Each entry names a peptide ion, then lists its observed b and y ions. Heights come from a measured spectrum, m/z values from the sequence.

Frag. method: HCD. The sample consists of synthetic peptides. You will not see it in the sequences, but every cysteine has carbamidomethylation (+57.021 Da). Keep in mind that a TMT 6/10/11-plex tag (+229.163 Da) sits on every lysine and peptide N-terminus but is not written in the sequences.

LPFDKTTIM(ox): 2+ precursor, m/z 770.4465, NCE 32
[166.053,40] y1+
[279.137,20] y2+
[343.254,1000] b1+
[440.307,20] b2+
[530.334,60] b5++
[580.858,110] b6++
[587.375,30] b3+
[599.323,100] y8++
[631.381,370] b7++
[687.924,450] b8++
[702.402,310] b4+
[838.491,110] y5+
[953.518,20] y6+
[1100.586,10] y7+
[1197.639,310] y8+

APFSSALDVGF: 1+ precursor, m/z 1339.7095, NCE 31
[301.207,320] b1+
[398.260,30] b2+
[545.328,110] b3+
[632.361,150] b4+
[719.393,210] b5+
[790.430,330] b6+
[903.514,210] b7+
[1018.541,1000] b8+
[1039.510,80] y10+
[1117.609,260] b9+
[1174.631,100] b10+

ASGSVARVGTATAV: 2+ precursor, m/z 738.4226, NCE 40
[118.086,110] y1+
[189.123,232] y2+
[290.171,159] y3+
[301.207,902] b1+
[388.239,281] b2+
[429.753,549] b7++
[445.261,171] b3+
[532.293,598] b4+
[558.322,159] b10++
[593.841,268] b11++
[631.361,1000] b5+
[644.365,512] b12++
[679.883,415] b13++
[702.398,439] b6+
[845.484,183] y9+
[944.552,110] y10+
[1031.584,134] y11+
[1088.606,366] y12+
[1175.638,792] y13+

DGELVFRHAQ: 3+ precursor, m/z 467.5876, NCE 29
[147.076,650] y1+
[218.114,220] y2+
[329.675,150] y5++
[345.197,360] b1+
[355.172,90] y3+
[379.209,130] y6++
[402.219,120] b2+
[435.751,130] y7++
[511.274,170] y4+
[523.795,590] b7++
[528.783,60] y9++
[531.261,1000] b3+
[592.325,830] b8++
[627.843,680] b9++
[644.345,920] b4+
[658.342,880] y5+
[743.414,160] b5+
[757.410,250] y6+
[870.494,30] y7+
[890.482,30] b6+
[1046.583,20] b7+

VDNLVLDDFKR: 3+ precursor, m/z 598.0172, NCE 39
[175.119,280] y1+
[266.692,30] y2++
[329.239,130] b1+
[340.226,1000] y3++
[397.740,1000] y4++
[444.266,320] b2+
[455.253,60] y5++
[511.795,50] y6++
[532.377,10] y2+
[558.308,450] b3+
[561.329,60] y7++
[617.871,40] y8++
[671.393,470] b4+
[674.893,280] y9++
[679.445,70] y3+
[732.406,150] y10++
[770.461,240] b5+
[794.472,70] y4+
[809.466,170] b10++
[883.545,40] b6+
[909.499,50] y5+
[998.572,150] b7+
[1022.583,80] y6+
[1113.599,100] b8+
[1121.652,40] y7+
[1463.806,10] y10+

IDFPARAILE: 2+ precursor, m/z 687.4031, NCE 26
[148.060,30] y1+
[261.145,130] y2+
[343.254,210] b1+
[458.281,1000] b2+
[465.274,160] b6++
[500.793,60] b7++
[557.335,240] b8++
[605.350,170] b3+
[613.877,630] b9++
[672.404,30] y6+
[769.457,140] y7+
[773.440,30] b5+
[916.525,740] y8+
[1031.552,210] y9+
[1113.662,30] b8+

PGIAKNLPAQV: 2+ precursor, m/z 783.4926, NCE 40
[118.086,20] y1+
[246.145,100] y2+
[317.182,40] y3+
[327.223,20] b1+
[384.244,370] b2+
[414.235,150] y4+
[463.315,200] b5++
[497.328,370] b3+
[520.337,1000] b6++
[527.319,30] y5+
[568.366,260] b4+
[576.879,490] b7++
[625.405,60] b8++
[660.924,140] b9++
[724.953,50] b10++
[925.624,70] b5+
[998.620,120] y7+
[1039.666,180] b6+
[1069.657,20] y8+
[1152.750,30] b7+
[1182.741,20] y9+
[1320.840,10] b9+

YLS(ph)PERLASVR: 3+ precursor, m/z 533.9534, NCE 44
[175.119,1000] y1+
[351.224,220] y6++
[361.219,180] y3+
[393.234,510] b1+
[415.746,20] y7++
[432.257,450] y4+
[464.272,360] y8++
[545.341,410] y5+

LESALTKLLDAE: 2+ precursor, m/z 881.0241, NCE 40
[343.254,400] b1+
[472.297,360] b2+
[559.329,370] b3+
[601.381,580] b7++
[630.366,390] b4+
[657.924,520] b8++
[714.466,130] b9++
[743.450,250] b5+
[771.979,1000] b10++
[807.498,110] b11++
[844.498,280] b6+
[1018.598,140] y7+
[1289.751,90] y10+